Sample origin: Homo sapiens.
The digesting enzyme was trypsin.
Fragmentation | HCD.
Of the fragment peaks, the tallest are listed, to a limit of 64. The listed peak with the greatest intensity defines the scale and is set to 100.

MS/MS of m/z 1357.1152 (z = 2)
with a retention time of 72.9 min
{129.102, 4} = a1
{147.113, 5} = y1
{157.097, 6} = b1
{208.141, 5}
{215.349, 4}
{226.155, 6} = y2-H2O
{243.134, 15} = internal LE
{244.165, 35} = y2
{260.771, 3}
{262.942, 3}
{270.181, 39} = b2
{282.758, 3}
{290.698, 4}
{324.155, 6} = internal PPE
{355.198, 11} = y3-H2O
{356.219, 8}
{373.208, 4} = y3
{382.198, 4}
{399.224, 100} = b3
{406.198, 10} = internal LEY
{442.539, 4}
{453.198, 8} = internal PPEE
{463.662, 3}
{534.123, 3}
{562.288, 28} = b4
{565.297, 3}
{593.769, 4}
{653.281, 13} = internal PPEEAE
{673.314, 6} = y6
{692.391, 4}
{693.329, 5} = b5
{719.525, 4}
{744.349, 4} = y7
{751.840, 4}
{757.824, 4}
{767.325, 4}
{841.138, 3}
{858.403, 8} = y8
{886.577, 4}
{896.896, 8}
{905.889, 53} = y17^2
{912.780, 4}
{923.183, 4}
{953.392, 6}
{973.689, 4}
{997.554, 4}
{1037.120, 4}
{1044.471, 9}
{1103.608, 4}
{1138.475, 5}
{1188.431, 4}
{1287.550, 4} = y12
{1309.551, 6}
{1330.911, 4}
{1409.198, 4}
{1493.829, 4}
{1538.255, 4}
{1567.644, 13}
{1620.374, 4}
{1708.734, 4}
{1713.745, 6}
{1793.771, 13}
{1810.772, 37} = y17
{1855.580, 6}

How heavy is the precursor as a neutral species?
2712.216 Da; that is (m/z − 1.00728) times 2.

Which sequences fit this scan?
[Carbamyl]-LLEYMPLPPEEAENGENAGNEEPK
How sure: confident, 99%

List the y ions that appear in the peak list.
y1, y2, y3, y6, y7, y8, y12 and y17.